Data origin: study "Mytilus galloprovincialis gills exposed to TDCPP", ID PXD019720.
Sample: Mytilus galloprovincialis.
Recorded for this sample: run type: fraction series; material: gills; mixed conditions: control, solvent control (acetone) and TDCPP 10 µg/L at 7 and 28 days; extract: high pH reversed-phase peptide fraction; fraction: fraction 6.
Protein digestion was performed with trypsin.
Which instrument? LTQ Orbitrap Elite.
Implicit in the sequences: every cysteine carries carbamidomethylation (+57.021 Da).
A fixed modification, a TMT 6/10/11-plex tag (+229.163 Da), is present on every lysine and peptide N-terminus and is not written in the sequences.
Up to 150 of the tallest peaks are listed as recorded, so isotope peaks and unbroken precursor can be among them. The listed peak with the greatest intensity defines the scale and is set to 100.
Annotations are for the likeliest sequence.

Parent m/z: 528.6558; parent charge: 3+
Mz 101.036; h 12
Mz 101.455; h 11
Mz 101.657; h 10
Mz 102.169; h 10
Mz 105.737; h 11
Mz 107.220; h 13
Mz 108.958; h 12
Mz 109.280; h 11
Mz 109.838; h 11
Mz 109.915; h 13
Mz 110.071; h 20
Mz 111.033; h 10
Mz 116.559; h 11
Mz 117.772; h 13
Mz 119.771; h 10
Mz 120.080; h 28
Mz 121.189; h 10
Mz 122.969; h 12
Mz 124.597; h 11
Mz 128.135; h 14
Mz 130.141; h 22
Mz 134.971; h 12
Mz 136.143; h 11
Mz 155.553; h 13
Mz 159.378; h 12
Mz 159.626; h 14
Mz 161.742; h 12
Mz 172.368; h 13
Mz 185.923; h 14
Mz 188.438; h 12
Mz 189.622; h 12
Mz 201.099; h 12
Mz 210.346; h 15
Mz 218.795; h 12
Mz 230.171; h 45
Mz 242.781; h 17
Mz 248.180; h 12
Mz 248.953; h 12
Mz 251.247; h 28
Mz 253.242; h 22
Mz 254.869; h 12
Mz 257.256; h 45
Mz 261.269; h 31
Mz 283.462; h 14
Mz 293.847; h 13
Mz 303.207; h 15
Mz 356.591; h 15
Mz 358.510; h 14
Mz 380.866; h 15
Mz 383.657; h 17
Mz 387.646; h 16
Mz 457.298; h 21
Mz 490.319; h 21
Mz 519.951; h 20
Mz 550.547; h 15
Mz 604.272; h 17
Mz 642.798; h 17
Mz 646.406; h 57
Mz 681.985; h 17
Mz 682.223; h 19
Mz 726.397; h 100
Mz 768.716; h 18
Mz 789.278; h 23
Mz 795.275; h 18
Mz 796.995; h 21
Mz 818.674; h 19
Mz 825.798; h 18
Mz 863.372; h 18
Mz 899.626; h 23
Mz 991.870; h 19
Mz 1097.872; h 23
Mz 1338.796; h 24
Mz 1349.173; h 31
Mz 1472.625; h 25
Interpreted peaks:
ion	m/z
b5	726.397
y4	646.406
whole tag	230.171
tag reporter	130.141
b2	457.298
y2	490.319
tag reporter	128.135
ID: LNPGDLVGVNK (very likely)
PTMs: only the fixed ones; Elemental formula: C65[13C]8H124N16[15N]2O20; Theoretical neutral mass: 1582.9448 Da; Share of listed intensity explained: 20%; Cleavages seen: 4 of 10; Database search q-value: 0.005; Protein's organism: Mytilus galloprovincialis; Neutral mass: 1582.946 Da